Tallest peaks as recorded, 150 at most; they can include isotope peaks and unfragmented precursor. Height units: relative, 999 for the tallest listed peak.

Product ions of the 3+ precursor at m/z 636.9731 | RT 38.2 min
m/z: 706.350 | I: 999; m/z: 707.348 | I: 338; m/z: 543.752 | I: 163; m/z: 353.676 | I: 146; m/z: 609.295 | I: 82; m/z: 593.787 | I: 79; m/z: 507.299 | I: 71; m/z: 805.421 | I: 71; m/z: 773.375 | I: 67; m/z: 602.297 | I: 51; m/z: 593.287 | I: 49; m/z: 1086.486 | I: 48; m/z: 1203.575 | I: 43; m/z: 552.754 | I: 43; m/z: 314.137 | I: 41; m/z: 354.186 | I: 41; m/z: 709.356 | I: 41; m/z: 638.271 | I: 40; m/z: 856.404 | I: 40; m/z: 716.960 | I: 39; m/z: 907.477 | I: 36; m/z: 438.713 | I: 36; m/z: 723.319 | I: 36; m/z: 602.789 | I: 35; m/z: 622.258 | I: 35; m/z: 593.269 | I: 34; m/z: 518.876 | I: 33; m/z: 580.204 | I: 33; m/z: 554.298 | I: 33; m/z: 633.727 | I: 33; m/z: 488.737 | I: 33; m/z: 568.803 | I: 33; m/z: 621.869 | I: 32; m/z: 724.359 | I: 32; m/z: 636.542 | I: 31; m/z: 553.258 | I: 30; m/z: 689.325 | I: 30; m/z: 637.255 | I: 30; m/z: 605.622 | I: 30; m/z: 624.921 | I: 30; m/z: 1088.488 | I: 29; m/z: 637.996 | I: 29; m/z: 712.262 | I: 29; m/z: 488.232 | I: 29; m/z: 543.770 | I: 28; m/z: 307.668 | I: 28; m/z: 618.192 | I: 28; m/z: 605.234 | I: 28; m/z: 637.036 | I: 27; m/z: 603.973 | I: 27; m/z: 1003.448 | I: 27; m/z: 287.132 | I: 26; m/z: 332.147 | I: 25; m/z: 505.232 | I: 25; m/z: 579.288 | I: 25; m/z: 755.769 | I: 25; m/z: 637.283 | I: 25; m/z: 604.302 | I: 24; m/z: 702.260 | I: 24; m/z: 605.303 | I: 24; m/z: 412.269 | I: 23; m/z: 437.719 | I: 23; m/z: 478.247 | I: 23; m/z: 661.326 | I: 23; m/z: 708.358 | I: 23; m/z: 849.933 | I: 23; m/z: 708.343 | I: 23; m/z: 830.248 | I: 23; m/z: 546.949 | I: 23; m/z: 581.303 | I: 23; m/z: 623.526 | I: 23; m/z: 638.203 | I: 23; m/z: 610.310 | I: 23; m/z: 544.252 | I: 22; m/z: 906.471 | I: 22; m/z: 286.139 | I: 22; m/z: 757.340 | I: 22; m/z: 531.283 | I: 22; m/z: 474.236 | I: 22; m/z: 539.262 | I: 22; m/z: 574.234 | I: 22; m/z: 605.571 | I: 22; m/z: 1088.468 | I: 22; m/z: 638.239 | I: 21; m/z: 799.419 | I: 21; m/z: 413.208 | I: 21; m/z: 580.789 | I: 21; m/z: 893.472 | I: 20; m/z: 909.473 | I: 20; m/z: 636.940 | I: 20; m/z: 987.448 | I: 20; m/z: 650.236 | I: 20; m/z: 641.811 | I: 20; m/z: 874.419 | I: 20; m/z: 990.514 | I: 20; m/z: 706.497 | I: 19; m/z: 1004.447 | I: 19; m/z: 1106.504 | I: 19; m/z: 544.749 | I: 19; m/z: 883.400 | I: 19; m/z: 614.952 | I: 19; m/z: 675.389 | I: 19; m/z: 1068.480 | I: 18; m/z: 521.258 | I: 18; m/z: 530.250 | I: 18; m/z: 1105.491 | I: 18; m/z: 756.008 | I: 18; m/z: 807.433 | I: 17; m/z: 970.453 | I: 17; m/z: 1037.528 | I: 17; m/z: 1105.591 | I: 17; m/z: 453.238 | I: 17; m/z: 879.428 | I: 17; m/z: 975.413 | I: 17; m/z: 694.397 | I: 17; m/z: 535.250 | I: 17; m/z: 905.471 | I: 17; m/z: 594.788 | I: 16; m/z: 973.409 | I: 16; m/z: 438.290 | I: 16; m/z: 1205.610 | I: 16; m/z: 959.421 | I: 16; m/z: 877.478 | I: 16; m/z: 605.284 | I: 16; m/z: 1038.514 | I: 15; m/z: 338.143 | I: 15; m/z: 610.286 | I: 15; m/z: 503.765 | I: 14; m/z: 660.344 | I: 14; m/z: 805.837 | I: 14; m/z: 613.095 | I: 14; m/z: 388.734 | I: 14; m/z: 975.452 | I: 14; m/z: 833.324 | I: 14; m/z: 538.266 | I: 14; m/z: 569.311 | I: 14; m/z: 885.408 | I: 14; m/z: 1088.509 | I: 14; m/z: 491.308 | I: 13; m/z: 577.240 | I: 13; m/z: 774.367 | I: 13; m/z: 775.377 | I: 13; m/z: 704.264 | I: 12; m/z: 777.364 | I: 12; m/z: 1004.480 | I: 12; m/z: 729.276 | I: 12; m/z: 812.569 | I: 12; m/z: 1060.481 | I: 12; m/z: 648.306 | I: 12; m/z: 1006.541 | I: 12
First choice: IRPAS(+79.97)PATETVPAFSER
Assignment confidence: 99%
Formula: C80H130N23O29P
Monoisotopic mass: 1907.9142 Da
Mass error: -8.8 ppm
Bond coverage: 9 of 16
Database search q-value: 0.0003
Observed mass: 1907.897 Da
Termini: one end was not made by the enzyme
Peaks accounted for:
287.13  y2-NH3
314.14  int TET-H2O
332.15  int TET
353.68  y6++
437.72  b8++
438.29  b4
453.24  b9-H3PO4++
503.77  b10-H3PO4++
507.30  b5-H3PO4
538.27  y4
543.75  b10-H2O++
544.25  b10-H2O++ isotope
544.75  b10-H2O++ 2nd isotope
552.75  b10++
553.26  b10++ isotope
593.29  b11-H2O++
593.79  b11-NH3++
602.30  b11++
605.23  int PAS(+79.97)PAT
605.28  b5
609.30  y5
641.81  b12-H2O++
675.39  b7-H3PO4
689.33  y6-NH3
706.35  y6
707.35  y6 isotope
708.36  y6 2nd isotope
773.38  b7
805.42  y7
856.40  b8-H2O
874.42  b8
905.47  b9-H3PO4
906.47  y8
1003.45  b9
1004.45  b9 isotope
1006.54  b10-H3PO4
1086.49  b10-H2O
1105.59  b11-H3PO4
1203.58  b11

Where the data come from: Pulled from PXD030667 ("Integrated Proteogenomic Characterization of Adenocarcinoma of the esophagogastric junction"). Taxonomy: Homo sapiens. Protein cleavage by trypsin. The data come from autoflex.